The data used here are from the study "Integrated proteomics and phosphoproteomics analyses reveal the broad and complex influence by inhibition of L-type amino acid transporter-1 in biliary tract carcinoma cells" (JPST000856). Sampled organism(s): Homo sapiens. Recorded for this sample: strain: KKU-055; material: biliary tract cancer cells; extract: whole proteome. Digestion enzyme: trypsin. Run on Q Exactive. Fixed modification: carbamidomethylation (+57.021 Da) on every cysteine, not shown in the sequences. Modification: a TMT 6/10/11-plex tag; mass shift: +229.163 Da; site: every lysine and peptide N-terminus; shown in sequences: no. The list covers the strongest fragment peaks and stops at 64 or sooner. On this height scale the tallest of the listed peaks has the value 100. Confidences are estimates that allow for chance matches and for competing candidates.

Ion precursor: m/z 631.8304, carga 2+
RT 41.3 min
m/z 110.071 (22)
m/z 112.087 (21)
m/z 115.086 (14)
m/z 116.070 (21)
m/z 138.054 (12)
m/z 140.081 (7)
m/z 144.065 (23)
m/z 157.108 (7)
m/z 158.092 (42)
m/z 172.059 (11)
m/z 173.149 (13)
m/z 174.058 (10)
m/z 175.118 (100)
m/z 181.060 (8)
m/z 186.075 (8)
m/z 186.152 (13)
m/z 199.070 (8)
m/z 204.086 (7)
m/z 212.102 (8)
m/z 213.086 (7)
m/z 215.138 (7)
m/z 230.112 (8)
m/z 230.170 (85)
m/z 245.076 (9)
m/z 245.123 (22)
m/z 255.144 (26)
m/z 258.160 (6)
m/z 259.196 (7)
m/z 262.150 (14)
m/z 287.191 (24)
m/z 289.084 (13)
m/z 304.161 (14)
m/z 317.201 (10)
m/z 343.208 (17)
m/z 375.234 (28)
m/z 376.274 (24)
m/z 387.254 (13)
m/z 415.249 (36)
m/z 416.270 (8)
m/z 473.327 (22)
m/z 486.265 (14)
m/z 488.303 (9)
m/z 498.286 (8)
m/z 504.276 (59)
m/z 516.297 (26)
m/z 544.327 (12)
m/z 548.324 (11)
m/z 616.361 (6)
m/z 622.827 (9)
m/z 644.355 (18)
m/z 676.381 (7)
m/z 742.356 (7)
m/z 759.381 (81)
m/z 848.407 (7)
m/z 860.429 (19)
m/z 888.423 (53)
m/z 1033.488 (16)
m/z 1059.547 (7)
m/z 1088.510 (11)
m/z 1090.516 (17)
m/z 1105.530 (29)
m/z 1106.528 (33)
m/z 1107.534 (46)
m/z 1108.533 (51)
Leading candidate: GQTQDEISR
ID confidence: firm
Bond coverage: 8 of 8
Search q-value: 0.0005
Source protein: KH homology domain-containing protein 4 (KHDC4, Q7Z7F0)
Location: 123-131
Protein's organism: Homo sapiens
Observed mass: 1261.646 Da
Order not fixed by the main ion series: none
Identified fragments: 112.087 [immonium R-NH3], 157.108 [y1-H2O], 158.092 [y1-NH3], 175.118 [y1], 212.102 [int. QT-H2O], 230.112 [int. QT], 230.170 [intact tag], 245.076 [int. DE], 245.123 [y2-NH3], 259.196 [a1], 262.150 [y2], 287.191 [b1], 375.234 [y3], 387.254 [a2], 415.249 [b2], 486.265 [y4-H2O], 488.303 [a3], 498.286 [b3-H2O], 504.276 [y4], 516.297 [b3], 616.361 [a4], 622.827 [prec-H2O++], 644.355 [b4], 742.356 [b5-NH3], 759.381 [b5], 848.407 [y7], 860.429 [a6], 888.423 [b6]